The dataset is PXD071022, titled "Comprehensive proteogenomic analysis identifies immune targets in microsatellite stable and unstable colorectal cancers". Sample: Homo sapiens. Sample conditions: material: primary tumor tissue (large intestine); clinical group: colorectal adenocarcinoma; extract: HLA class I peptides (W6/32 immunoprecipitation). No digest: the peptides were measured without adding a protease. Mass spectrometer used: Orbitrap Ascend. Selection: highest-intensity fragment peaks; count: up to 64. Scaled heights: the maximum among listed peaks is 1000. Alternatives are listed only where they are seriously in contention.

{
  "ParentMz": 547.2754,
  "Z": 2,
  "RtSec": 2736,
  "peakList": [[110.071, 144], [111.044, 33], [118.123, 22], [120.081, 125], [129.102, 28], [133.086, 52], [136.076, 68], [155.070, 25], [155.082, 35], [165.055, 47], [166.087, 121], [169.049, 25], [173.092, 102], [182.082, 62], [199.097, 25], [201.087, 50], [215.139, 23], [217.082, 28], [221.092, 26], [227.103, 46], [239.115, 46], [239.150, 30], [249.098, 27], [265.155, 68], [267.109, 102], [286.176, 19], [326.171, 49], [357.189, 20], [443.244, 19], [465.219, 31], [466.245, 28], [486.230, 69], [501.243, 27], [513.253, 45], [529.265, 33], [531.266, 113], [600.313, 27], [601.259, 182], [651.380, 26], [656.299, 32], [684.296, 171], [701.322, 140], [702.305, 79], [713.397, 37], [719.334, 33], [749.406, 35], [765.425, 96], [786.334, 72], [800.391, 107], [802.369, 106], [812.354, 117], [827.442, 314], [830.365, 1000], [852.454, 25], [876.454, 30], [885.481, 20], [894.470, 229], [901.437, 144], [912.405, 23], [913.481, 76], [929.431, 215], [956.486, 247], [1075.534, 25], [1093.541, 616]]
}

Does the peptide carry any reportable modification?
No, nothing to report.

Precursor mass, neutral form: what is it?
1092.536 Da, where the mass equals 2 times (m/z − 1.00728).

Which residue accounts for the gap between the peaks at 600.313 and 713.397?
The gap equals 113.084 and corresponds to leucine or isoleucine (L/I), which has a residue mass of 113.084.

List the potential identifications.
#1 HENIVRYY (prob. 99%)

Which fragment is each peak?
{"1093.541": "precursor", "827.442": "y6", "956.486": "y7", "110.071": "imm. H", "267.109": "b2", "136.076": "imm. Y", "182.082": "y1", "239.115": "a2", "713.397": "y5", "749.406": "b6", "249.098": "b2-H2O", "600.313": "y4", "501.243": "y3"}
Probably mixed in: REAEDTQVF [z=2] - y1 166.087, y2 265.155, b3 357.189, b4 486.230, b5 601.259, b6 702.305, b7 830.365, b8 929.431